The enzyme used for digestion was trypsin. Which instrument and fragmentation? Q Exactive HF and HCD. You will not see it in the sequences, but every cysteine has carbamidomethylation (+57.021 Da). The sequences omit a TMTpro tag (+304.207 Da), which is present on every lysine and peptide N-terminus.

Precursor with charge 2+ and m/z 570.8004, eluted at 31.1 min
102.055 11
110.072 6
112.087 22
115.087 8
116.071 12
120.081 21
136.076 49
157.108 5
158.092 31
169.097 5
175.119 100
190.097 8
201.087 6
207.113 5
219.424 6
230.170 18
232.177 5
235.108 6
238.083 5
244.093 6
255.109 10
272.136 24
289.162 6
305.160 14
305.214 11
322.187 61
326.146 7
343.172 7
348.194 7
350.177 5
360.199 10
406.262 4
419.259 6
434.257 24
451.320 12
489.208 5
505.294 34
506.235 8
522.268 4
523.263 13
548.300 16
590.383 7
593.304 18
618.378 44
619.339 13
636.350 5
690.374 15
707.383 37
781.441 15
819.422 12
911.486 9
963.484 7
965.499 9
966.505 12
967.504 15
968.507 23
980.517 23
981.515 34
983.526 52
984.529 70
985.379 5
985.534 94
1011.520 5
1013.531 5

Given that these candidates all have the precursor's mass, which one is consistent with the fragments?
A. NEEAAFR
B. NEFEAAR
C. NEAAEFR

Selected: C, NEAAEFR. Count the b and y ions that match: 6 for A, 4 for B and 9 for C.

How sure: 0.99
What each peak is:
mz,ion
102.06,E immonium
112.09,R-NH3 immonium
120.08,F immonium
157.11,y1-H2O
158.09,y1-NH3
175.12,y1
305.16,y2-NH3
305.21,intact tag
322.19,y2
419.26,b1
522.27,y4
548.30,b2
593.30,y5
619.34,b3
690.37,b4
819.42,b5
Looks chimeric with: EAIYANR [z=2] - y2 289.16, y3 360.20, b2 505.29, y4 523.26, b3 618.38, y5 636.35, y6 707.38, b4 781.44